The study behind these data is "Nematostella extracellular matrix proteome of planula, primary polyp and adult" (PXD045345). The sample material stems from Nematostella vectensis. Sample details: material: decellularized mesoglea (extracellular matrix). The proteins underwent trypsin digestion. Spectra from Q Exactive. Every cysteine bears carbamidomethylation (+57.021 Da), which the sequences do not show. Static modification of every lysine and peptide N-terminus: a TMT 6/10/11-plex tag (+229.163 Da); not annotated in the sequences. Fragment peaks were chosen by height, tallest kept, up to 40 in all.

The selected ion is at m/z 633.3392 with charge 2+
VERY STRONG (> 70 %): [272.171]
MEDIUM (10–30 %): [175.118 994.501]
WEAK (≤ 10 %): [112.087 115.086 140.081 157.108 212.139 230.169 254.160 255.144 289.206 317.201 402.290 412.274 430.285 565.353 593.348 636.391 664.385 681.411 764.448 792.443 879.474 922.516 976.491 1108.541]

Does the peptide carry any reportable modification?
Nope.

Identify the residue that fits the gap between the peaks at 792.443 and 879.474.
The gap equals 87.031 and corresponds to serine (S), which has a residue mass of 87.032.

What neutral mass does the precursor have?
1264.664 Da [(m/z − 1.00728) × 2].

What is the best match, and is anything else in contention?
1. SIYAQSDPR [99%]

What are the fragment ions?
y2 (272.171), b7 (994.501), y1 (175.118), b2 (430.285), b3 (593.348), b1 (317.201), intact tag (230.169), y2-NH3 (255.144), b4 (664.385), b5 (792.443), a2 (402.290), y2-H2O (254.160), b6 (879.474), b7-H2O (976.491), a3 (565.353), a1 (289.206), imm R-NH3 (112.087), a5 (764.448), y1-H2O (157.108), a4 (636.391), b2-H2O (412.274)

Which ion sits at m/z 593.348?
It is b3 at m/z 593.348: the first 3 residues (SIY), charge 1+.

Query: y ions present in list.
y1 and y2.